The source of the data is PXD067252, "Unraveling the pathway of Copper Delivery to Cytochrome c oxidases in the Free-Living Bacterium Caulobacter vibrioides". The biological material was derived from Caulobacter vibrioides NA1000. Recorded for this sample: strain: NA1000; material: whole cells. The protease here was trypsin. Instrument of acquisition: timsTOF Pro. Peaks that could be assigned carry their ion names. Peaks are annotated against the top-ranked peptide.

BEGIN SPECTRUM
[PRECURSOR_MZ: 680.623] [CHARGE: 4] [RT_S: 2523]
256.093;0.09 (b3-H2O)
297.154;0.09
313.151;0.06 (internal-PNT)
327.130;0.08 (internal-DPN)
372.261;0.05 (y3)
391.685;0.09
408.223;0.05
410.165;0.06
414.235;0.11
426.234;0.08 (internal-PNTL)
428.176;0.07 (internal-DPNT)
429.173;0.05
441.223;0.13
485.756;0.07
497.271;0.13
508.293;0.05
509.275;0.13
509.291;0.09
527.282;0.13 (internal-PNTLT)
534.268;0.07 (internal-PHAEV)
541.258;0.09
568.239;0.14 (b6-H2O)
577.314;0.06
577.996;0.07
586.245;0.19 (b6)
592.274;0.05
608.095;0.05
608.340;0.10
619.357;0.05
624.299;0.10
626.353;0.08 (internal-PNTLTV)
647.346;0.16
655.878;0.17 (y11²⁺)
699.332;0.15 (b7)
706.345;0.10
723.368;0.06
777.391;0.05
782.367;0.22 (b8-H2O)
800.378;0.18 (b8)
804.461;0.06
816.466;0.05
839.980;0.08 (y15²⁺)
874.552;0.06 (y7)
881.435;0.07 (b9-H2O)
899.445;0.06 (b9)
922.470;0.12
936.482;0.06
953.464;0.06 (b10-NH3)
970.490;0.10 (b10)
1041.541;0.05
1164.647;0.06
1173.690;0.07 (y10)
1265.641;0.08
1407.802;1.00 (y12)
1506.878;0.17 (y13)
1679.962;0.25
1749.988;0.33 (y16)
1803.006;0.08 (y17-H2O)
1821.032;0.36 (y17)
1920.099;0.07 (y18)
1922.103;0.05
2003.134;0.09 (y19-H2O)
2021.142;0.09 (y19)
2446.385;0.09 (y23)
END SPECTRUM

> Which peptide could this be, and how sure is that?
ASDPNTLTVAATAVPHAEVLEFIKPK
Assignment confidence: near certain, 98%
Alternative assignments: none in contention